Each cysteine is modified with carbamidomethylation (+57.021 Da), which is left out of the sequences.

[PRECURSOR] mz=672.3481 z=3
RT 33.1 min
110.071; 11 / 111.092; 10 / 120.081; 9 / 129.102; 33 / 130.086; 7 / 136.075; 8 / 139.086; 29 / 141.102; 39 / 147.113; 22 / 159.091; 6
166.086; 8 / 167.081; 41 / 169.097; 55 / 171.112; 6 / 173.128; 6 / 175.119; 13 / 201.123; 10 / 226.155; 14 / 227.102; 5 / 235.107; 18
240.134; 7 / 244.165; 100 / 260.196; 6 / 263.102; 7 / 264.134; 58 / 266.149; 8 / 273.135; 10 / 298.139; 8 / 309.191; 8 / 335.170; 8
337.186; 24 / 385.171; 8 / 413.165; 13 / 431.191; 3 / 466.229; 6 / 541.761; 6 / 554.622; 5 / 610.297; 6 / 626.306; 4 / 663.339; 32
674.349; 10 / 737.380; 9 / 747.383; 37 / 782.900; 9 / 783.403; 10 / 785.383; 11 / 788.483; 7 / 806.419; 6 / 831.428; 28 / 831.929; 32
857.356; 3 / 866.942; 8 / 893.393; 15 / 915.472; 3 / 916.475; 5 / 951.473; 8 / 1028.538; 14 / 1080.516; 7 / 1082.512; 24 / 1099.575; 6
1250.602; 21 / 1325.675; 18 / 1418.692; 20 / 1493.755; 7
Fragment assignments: -
Peptide: no peptide assigned

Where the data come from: The sample under study is from Homo sapiens. Conditions of this sample: material: right atrium biopsy; clinical group: mitral valve regurgitation; fraction: 1. The peptides come from proteins digested with trypsin. Tandem mass spectra were obtained on Q Exactive by means of HCD fragmentation.